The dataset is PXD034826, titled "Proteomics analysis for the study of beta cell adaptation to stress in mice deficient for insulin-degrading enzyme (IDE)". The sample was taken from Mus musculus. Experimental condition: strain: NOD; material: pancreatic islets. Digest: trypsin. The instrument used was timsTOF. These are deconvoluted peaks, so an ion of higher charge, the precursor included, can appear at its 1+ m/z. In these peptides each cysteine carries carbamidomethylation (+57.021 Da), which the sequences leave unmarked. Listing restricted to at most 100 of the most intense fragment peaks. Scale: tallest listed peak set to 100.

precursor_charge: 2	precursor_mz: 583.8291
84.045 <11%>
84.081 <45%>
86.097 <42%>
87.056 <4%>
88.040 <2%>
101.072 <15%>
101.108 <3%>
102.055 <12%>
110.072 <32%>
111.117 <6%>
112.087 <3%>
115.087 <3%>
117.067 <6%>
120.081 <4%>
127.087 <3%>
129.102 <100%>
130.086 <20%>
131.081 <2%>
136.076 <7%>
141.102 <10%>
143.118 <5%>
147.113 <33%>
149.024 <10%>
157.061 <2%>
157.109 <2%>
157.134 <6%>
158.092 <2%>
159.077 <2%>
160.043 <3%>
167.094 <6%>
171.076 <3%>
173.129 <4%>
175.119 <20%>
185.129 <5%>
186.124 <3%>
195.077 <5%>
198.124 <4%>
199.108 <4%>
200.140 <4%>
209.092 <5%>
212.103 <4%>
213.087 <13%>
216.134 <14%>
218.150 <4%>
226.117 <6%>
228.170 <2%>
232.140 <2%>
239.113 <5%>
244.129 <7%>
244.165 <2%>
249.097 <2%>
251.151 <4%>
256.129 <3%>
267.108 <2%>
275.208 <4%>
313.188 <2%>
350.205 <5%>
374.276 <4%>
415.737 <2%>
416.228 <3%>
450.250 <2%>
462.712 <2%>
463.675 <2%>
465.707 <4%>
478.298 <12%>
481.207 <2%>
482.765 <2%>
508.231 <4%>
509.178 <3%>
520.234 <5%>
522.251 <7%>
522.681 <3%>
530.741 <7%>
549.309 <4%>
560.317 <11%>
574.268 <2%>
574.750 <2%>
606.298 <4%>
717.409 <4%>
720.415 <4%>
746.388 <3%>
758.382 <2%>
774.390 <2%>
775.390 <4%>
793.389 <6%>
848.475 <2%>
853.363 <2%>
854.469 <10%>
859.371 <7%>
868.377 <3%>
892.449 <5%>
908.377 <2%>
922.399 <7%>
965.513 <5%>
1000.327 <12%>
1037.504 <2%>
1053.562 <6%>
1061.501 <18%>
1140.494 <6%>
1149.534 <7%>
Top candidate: IAQHVEDVKK
How sure: secure, 99%
Molecular formula: C51H87N15O16
Monoisotopic mass: 1165.6455 Da
Precursor mass error: -1.6 ppm
Matched intensity: 52%
Bond coverage: 8 of 9
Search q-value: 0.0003
Species: Mus musculus
Stretches of unproven order: E6-D7
Peak identities:
147.113 → y1
275.208 → y2
374.276 → y3
717.409 → y6
854.469 → y7
1053.562 → y9
185.129 → b2
313.188 → b3
450.250 → b4
549.309 → b5
793.389 → b7
892.449 → b8
129.102 → y1-H2O
130.086 → y1-NH3
350.205 → y6-H2O^2
965.513 → y8-NH3
482.765 → y8-H2O^2
157.134 → a2
481.207 → HVED internal
84.045 → imm(E-H2O)
84.081 → imm(K-NH3)
86.097 → imm(L/I)
88.040 → imm(D)
101.072 → imm(Q)
101.108 → imm(K)
102.055 → imm(E)
110.072 → imm(H)